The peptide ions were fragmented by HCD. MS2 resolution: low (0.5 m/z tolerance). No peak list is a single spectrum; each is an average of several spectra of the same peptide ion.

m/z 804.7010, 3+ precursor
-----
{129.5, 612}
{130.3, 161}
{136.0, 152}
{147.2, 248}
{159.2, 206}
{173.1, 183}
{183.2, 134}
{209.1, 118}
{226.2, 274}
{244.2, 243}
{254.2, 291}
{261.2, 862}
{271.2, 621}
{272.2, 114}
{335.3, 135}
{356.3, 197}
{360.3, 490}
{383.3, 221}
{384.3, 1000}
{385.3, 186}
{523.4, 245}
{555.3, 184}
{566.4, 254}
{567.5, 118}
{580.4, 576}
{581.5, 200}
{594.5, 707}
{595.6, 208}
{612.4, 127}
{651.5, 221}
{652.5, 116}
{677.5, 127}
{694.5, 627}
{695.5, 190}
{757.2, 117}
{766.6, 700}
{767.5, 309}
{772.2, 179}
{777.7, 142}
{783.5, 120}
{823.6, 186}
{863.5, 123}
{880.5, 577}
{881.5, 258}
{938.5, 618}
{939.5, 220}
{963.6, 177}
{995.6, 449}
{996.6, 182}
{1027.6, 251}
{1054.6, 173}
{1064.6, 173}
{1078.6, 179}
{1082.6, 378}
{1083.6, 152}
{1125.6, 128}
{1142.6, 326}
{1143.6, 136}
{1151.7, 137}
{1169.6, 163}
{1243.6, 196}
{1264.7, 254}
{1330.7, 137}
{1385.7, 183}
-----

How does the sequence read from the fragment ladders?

The precursor ion at m/z 804.7010 carries charge 3+, so its neutral mass is 2411.081 Da.

From a start of water plus a proton (19.018), the y ions read from the C-terminal end:
y1 147.2: +128.2 = K/Q
y2 261.2: +114.0 = N
y3 360.3: +99.1 = V
y4 523.4: +163.1 = Y
y5 580.4: +57.0 = G
y6 694.5: +114.1 = N
y7 880.5: +186.0 = W
y8 1027.6: +147.1 = possibly F, or M(+15.99)
y9 1142.6: +115.0 = D
y10 1243.6: +101.0 = T
y11 1330.7: +87.1 = S
From: last y ion; to: whole peptide (MH+); difference: 1081.4 = residues left unassigned

b ladder, read from the N-terminal end, beginning with a proton (1.007):
b2 271.2: +270.2 = maybe N + R; order not shown
b3 384.3: +113.1 = L/I
b5 594.5: +210.2 = maybe L/I + P; order not shown
b6 651.5: +57.0 = G
b7 766.6: +115.1 = D
b8 823.6: +57.0 = G
b9 938.5: +114.9 = D
b10 995.6: +57.1 = G
b11 1082.6: +87.0 = S
b12 1169.6: +87.0 = S
b14 1385.7: +216.1 = maybe C + L/I, or D + T, or E + S; order not shown

These singly charged ions give only part of the sequence: [270.2]L[210.2]GDGDGSSTD[147.1]WNGYVN(K/Q). L stands for leucine or isoleucine, which have the same mass.

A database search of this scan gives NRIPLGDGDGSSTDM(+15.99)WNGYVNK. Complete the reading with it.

270.2 = NR (calculated 270.144)
210.2 = PL (calculated 210.137)
147.1 = M(+15.99) (calculated 147.035)
Total: 2411.081 Da calculated, 2411.081 Da from the precursor.

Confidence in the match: 0.98
Peak assignments: y1 (147.2), y2 (261.2), y3 (360.3), y4 (523.4), y5 (580.4), y6 (694.5), y7 (880.5), y8 (1027.6), y9 (1142.6), y10 (1243.6), y11 (1330.7), b2 (271.2), b3 (384.3), b5 (594.5), b6 (651.5), b7 (766.6), b8 (823.6), b9 (938.5), b10 (995.6), b11 (1082.6), b12 (1169.6), b14 (1385.7), y2-NH3 (244.2), y7-NH3 (863.5), b2-NH3 (254.2), b11-H2O (1064.6), b12-H2O (1151.7), a3 (356.3), a5 (566.4), imm W (159.2), b3 13C (385.3), y5 13C (581.5), b5 13C (595.6), b6 13C (652.5), y6 13C (695.5), b7 13C (767.5), b9 13C (939.5), b10 13C (996.6), b11 13C (1083.6), y9 13C (1143.6)